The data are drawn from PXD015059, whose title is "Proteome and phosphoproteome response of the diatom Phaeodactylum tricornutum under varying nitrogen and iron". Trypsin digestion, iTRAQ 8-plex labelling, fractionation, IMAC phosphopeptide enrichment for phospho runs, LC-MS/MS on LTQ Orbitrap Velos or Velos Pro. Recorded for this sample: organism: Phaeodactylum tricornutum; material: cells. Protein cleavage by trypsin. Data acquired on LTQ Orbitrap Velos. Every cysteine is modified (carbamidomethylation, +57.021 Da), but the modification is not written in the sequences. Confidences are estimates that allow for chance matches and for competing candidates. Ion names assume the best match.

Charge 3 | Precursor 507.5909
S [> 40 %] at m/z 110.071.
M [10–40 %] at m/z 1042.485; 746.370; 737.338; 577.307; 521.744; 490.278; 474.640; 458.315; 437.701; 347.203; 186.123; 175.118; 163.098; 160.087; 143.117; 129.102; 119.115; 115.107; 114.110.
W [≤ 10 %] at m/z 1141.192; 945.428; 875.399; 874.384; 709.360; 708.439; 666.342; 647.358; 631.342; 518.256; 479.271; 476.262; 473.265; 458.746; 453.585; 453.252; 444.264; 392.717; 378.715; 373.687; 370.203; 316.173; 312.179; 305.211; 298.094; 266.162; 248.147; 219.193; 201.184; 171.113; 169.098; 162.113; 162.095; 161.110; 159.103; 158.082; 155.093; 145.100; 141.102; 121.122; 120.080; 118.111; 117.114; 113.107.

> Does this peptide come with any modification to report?
No.

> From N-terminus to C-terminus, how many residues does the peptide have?
13 residues in total.

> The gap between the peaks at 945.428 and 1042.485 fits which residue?
gap=97.057; residue=proline (P); residue mass=97.053

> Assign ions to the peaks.
110.071 = H immonium; 120.080 = F immonium; 141.102 = internal PA-28; 169.098 = internal PA; 175.118 = y1; 248.147 = b2-18; 266.162 = b2; 298.094 = internal HC; 392.717 = b7^2; 437.701 = y7^2; 479.271 = b4; 490.278 = y4; 521.744 = y9^2; 577.307 = y5; 647.358 = b6; 737.338 = y6; 874.384 = y7; 945.428 = y8; 1042.485 = y9

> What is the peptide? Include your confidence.
HKNVPAHCSPAFR
Confidence: 99%
Not ruled out: none

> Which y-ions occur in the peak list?
y1, y4, y5, y6, y7, y8 and y9.

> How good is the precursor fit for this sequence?
theoretical_mz=507.5895; error=+2.8 ppm.

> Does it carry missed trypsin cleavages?
1, on the C-terminal side of K2.